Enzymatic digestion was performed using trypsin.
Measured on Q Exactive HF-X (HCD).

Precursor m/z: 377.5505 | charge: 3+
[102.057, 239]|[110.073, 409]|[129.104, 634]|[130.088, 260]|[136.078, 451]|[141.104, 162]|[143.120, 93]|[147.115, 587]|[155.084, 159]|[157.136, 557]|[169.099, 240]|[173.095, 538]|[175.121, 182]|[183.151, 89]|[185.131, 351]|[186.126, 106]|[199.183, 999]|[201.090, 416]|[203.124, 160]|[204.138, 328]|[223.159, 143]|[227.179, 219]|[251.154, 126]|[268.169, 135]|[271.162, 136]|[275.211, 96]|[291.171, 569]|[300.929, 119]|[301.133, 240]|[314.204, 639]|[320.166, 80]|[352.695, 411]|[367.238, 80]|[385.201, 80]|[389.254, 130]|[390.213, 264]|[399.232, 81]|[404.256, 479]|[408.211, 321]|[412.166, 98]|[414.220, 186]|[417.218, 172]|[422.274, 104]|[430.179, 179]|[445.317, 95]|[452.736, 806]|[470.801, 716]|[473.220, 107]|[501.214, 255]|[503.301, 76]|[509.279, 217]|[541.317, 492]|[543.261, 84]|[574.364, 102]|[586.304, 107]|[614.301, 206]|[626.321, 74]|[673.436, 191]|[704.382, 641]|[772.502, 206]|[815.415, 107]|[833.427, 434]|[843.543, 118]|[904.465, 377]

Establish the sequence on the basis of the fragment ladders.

The precursor m/z of 377.5505 at charge 3+ translates to a neutral mass of 1129.630 Da.

y ions, from the C-terminus, starting at water plus a proton (19.018):
y1 147.115: +128.097 = K
y2 204.138: +57.023 = G
y3 291.171: +87.033 = S
y4 404.256: +113.085 = L/I
y5 541.317: +137.061 = H
y6 704.382: +163.065 = Y
y7 833.427: +129.045 = E
y8 904.465: +71.038 = A
The whole peptide (MH+) lies 226.17 above the last y ion, matching maybe L/I + L/I

Reading, N- to C-terminus: <226.17>AEYHLSGK (unresolved stretches are given as masses). Read L as L or I.

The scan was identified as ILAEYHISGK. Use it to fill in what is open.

IL accounts for the 226.17 gap (calc. 226.168).
Its calculated mass is 1129.613 Da, and the precursor gives 1129.630.

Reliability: 99%
Assignments: 102.057: imm. E | 110.073: imm. H | 129.104: y1-H2O | 130.088: y1-NH3 | 136.078: imm. Y | 147.115: y1 | 157.136: internal LA-CO | 173.095: internal AE-CO | 185.131: internal LA | 186.126: y2-H2O | 199.183: a2 | 201.090: internal AE | 204.138: y2 | 223.159: internal HI-CO | 227.179: b2 | 251.154: internal HI | 271.162: y5 2+ | 291.171: y3 | 301.133: internal YH | 352.695: y6 2+ | 404.256: y4 | 408.211: y7-H2O 2+ | 412.166: internal EYH-H2O | 414.220: internal YHI | 417.218: y7 2+ | 430.179: internal EYH | 452.736: y8 2+ | 501.214: internal AEYH | 509.279: y9 2+ | 541.317: y5 | 543.261: internal EYHI | 704.382: y6 | 815.415: y7-H2O | 833.427: y7 | 904.465: y8